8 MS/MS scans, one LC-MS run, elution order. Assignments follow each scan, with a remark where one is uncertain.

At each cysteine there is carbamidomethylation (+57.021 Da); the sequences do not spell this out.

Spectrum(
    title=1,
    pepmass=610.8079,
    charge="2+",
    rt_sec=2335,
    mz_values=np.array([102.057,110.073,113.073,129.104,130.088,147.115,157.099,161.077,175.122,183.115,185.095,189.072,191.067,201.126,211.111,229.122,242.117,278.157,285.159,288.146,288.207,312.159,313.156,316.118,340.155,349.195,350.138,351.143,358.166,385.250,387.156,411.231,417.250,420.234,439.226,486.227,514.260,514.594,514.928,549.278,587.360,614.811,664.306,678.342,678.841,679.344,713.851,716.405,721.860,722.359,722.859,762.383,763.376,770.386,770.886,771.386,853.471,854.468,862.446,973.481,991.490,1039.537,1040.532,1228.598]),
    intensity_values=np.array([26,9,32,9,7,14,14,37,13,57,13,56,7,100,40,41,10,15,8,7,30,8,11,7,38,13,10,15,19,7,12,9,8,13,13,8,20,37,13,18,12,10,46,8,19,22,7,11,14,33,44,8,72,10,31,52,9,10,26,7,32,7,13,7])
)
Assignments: 147.115: y_1, 278.157: y_2, 349.195: y_3, 420.234: y_4, 549.278: y_5, 664.306: y_6, 763.376: y_7, 862.446: y_8, 991.490: y_9, 229.122: b_2, 358.166: b_3, 129.104: y_1-H2O, 130.088: y_1-NH3, 973.481: y_9-H2O, 211.111: b_2-H2O, 340.155: b_3-H2O, 439.226: b_4-H2O, 102.057: a_1, 201.126: a_2, 316.118: internal-DEA, 387.156: internal-DEAA
Best candidate: EVEVVDEAAMK selected as M+1 (prob. 0.99)

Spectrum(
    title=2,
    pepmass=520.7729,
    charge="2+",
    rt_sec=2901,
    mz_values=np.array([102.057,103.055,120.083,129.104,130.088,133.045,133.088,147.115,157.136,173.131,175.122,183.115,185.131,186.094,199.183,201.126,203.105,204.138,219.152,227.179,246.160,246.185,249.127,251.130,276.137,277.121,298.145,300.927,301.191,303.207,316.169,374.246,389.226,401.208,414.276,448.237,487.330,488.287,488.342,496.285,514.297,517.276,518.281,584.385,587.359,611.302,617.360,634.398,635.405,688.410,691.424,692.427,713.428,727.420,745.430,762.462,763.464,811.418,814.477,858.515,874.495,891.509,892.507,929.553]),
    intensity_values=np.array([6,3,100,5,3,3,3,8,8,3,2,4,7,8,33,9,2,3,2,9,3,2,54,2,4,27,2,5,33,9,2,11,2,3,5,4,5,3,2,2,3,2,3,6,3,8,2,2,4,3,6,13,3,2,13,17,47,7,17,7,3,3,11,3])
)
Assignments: 175.122: y_1, 448.237: y_3, 611.302: y_4, 811.418: y_6, 298.145: b_3-H2O, 102.057: a_1, 201.126: a_2
Best candidate: EVSLYSWR selected as M+1 (prob. 0.40); or other (prob. 0.60)

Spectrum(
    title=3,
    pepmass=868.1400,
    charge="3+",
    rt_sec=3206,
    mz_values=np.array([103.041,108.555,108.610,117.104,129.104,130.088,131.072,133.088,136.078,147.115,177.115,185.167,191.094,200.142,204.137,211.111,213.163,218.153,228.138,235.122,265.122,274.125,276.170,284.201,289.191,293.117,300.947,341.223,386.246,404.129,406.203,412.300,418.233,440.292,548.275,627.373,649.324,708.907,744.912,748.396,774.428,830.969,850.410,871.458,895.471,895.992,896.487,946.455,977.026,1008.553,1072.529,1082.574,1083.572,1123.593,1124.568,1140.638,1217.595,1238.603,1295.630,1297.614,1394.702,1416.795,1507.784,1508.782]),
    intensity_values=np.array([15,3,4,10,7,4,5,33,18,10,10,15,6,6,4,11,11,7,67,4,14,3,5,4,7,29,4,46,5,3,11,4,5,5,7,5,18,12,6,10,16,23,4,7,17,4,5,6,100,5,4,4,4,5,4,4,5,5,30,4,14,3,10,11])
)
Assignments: 147.115: y_1, 218.153: y_2, 289.191: y_3, 418.233: y_4, 871.458: y_8, 627.373: y_11 2+, 1416.795: y_12, 708.907: y_12 2+, 774.428: y_13 2+, 830.969: y_14 2+, 977.026: y_16 2+, 129.104: y_1-H2O, 130.088: y_1-NH3, 200.142: y_2-H2O, 1082.574: b_18-H2O 2+, 406.203: internal-YEI, 136.078: Imm-Y
Best candidate: MSQTAKYEIMYIIRPNIEEAAK selected as M+3 (prob. 0.90)

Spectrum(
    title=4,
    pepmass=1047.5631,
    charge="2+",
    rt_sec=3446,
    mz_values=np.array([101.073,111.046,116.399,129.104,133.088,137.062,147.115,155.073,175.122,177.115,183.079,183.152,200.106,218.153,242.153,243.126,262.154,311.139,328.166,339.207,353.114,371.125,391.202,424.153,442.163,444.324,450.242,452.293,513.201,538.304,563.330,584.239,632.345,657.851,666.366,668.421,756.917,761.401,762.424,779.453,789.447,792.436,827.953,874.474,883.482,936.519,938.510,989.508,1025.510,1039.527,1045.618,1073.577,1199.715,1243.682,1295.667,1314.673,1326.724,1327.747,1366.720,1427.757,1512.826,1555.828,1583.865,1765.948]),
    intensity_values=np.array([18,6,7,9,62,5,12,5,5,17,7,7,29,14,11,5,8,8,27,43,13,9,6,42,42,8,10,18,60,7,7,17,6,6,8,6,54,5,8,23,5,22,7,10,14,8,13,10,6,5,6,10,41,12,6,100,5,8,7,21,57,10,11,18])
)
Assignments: 175.122: y_1, 262.154: y_2, 391.202: y_3, 632.345: y_5, 874.474: y_7, 989.508: y_8, 1314.673: y_11, 1427.757: y_12, 1555.828: y_13, 1765.948: y_15, 883.482: y_15 2+, 200.106: b_2, 328.166: b_3, 538.304: b_5, 666.366: b_6, 779.453: b_7, 938.510: y_16-H2O 2+, 183.079: b_2-NH3, 311.139: b_3-NH3, 762.424: b_7-NH3, 339.207: internal-QPI, 452.293: internal-PIQL, 101.073: Imm-Q
Best candidate: AQQPIQLPEVDLEQLESR selected as M+1 (prob. 0.99)

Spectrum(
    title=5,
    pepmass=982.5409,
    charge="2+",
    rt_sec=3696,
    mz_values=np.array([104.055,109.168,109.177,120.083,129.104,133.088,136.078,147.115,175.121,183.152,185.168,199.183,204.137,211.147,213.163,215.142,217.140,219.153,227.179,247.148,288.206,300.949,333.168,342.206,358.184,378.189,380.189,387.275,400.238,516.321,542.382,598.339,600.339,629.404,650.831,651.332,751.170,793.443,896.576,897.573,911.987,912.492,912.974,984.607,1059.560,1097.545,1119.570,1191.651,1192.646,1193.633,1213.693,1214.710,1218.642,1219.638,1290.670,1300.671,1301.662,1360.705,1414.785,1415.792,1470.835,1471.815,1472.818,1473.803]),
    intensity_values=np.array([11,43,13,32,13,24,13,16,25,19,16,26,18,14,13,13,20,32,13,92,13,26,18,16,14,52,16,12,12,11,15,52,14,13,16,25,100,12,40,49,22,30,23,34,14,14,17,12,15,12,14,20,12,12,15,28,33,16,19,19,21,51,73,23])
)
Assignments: 175.121: y_1, 288.206: y_2, 387.275: y_3, 516.321: y_4, 629.404: y_5, 896.576: y_8, 1213.693: y_11, 247.148: b_2, 378.189: b_3, 598.339: y_11-H2O 2+, 219.153: a_2, 342.206: internal-LEV, 104.055: Imm-M, 120.083: Imm-F, 897.573: y_8 iso1
Best candidate: FVMIGGGSTQ(+0.98)SPGILEVLR selected as M+2 (prob. 0.85); or other (prob. 0.15)

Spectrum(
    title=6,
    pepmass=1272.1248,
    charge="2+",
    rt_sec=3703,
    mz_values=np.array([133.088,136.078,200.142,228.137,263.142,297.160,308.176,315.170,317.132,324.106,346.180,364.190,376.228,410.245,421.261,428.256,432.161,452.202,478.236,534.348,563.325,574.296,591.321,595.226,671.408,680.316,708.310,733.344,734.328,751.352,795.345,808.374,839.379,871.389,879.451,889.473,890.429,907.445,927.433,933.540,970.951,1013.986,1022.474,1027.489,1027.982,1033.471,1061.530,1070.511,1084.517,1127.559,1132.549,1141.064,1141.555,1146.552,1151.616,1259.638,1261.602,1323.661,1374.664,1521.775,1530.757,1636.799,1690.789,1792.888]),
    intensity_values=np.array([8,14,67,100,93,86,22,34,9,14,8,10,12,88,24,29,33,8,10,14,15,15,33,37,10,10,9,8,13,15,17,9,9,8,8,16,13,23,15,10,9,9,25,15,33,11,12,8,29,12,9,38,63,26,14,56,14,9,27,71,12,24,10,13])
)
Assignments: 263.142: y_2, 376.228: y_3, 933.540: y_8, 1151.616: y_10, 1323.661: y_12, 1521.775: y_14, 1636.799: y_15, 1792.888: y_17, 228.137: b_2, 315.170: b_3, 428.256: b_4, 591.321: b_5, 751.352: b_6, 808.374: b_7, 907.445: b_8, 1022.474: b_9, 1084.517: b_20 2+, 1141.064: b_21 2+, 297.160: b_3-H2O, 410.245: b_4-H2O, 574.296: b_5-NH3, 733.344: b_6-H2O, 734.328: b_6-NH3, 1132.549: b_21-NH3 2+, 200.142: a_2, 563.325: a_5, 879.451: a_8, 308.176: internal-HIG, 317.132: internal-CGV, 324.106: internal-YC, 346.180: internal-SLY-H2O, 364.190: internal-SLY, 421.261: internal-IGHL, 432.161: internal-CGVD, 136.078: Imm-Y
Best candidate: NISLYCGVDPTGDSMHIGHLIPF (prob. 0.99)

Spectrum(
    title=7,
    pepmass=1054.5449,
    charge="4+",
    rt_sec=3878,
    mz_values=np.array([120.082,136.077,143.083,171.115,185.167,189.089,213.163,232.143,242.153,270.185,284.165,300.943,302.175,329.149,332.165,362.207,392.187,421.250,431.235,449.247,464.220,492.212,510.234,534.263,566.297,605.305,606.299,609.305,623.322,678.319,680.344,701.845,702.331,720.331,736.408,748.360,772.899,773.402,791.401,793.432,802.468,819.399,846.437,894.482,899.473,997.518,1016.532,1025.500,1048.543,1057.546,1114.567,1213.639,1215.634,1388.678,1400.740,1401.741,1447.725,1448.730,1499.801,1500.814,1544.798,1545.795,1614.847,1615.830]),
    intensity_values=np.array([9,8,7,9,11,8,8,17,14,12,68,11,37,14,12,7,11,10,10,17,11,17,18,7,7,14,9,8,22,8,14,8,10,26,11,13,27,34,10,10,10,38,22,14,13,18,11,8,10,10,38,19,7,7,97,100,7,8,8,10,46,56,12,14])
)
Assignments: no assignments
Best candidate: unassigned

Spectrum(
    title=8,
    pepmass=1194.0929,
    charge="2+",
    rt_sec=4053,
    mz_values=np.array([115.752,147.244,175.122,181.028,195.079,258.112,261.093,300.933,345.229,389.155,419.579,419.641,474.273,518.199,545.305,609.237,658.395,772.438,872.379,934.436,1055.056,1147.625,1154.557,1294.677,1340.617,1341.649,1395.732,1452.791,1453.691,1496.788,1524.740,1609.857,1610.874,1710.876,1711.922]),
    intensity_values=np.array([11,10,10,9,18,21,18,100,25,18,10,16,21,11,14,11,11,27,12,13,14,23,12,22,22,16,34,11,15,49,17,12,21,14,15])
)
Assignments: 175.122: y_1, 345.229: y_3, 474.273: y_4, 545.305: y_5, 658.395: y_6, 772.438: y_7, 1147.625: y_10, 1294.677: y_11, 1395.732: y_12, 1496.788: y_13, 1609.857: y_14, 1710.876: y_15, 261.093: b_2, 389.155: b_3, 518.199: b_4, 1055.056: y_19-NH3 2+, 872.379: b_8-H2O, 258.112: internal-EQ, 1610.874: y_14 iso1
Best candidate: MEQEGTTLTTFDFLNLAEGIR selected as M+1 (prob. 0.90)

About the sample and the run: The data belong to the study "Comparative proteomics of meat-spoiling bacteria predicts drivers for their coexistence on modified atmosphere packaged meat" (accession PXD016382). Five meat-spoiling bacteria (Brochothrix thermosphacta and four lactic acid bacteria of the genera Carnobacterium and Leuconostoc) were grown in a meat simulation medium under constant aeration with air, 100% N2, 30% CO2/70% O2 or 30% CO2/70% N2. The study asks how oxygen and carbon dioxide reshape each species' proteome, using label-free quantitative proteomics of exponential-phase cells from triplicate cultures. Enzymatic digestion was performed using trypsin. The mass spectrometer used was Q Exactive HF-X, with HCD as the fragmentation method.